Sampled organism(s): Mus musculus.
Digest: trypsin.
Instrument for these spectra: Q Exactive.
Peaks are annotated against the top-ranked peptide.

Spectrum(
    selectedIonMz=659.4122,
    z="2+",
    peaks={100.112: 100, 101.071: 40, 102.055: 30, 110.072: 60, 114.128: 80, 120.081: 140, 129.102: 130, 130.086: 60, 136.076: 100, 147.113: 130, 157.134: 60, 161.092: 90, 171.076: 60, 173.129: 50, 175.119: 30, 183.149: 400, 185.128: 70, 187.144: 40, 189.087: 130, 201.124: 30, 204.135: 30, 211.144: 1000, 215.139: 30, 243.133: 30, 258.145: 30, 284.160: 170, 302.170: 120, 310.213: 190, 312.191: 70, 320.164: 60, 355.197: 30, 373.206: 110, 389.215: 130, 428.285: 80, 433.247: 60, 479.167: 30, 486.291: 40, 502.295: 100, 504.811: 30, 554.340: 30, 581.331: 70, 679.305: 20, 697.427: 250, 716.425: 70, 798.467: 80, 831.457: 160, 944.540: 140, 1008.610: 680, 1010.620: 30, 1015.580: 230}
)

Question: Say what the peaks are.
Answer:
- 147.113: y1 +K
- 428.285: y4 +PIA
- 697.427: y7 +PAT
- 798.467: y8 +T
- 1008.610: y10 +PL
- 504.811: y10²⁺
- 554.340: y11²⁺ +V
- 211.144: b2 +PL
- 310.213: b3 +V
- 129.102: y1-H2O
- 130.086: y1-NH3
- 201.124: y2-NH3
- 183.149: a2
- 157.134: int IA-CO
- 185.128: int IA
- 187.144: int LT-CO
- 215.139: int LT
- 312.191: int PLT
- 581.331: int PLTPAT

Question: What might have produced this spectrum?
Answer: PLVPLTPATPIAK
Confidence in the match: confident
Alternative assignments: none

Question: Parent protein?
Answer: Immunoglobulin G-binding protein G (spg, P06654, Streptococcus sp.), residues 373 to 385.

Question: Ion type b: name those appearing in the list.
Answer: b2 and b3.

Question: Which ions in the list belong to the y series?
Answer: y1, y4, y7, y8, y10 and y11.

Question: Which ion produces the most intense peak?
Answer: The ion b2 gives the peak at m/z 211.144; it corresponds to the first 2 residues (PL), charge 1+.